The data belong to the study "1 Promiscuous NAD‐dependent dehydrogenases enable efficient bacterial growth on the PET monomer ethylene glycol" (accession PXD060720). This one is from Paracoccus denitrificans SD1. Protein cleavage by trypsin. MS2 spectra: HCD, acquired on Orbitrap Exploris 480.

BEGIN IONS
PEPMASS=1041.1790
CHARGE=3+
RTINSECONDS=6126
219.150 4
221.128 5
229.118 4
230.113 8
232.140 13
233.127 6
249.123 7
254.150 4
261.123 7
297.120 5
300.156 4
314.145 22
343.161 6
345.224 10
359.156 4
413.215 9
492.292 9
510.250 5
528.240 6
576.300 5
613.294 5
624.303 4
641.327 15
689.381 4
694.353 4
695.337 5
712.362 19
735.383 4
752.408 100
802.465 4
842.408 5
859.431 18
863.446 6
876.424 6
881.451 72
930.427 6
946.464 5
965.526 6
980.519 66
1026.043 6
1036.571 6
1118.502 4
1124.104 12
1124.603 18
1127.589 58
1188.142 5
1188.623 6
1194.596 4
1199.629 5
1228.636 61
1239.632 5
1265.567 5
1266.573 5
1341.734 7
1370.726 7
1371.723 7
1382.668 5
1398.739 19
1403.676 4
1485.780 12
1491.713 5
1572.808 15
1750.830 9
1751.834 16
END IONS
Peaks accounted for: 232.140 [y2 +GR], 345.224 [y3 +L], 492.292 [y4 +F], 752.408 [y6 +PY], 881.451 [y7 +E], 980.519 [y8 +V], 1127.589 [y9 +F], 1228.636 [y10 +T], 1398.739 [y12 +GL], 1485.780 [y13 +S], 1572.808 [y14 +S], 314.145 [b3 +GQQ], 413.215 [b4 +V], 528.240 [b5 +D], 641.327 [b6 +L], 712.362 [b7 +A], 859.431 [b8 +F], 946.464 [b9 +S], 735.383 [y6-NH3], 863.446 [y7-H2O], 297.120 [b3-NH3], 624.303 [b6-NH3], 694.353 [b7-H2O], 695.337 [b7-NH3], 842.408 [b8-NH3], 221.128 [internal TF-CO], 229.118 [internal DL], 230.113 [internal TQ], 233.127 [internal PY-CO], 249.123 [internal TF], 261.123 [internal PY], 300.156 [internal DLA], 343.161 [internal QVD]
Top hit: GQQVDLAFSTGTDTQSSGLTFVEPYFLGR (0.99)
Chemical formula: C139H209N35O47
Share of listed intensity explained: 76%
Species: Paracoccus denitrificans
Measured neutral mass: 3120.515 Da
Order not fixed by the main ion series: G1-Q3, T10-Q15, G18-L19, P24-Y25, G28-R29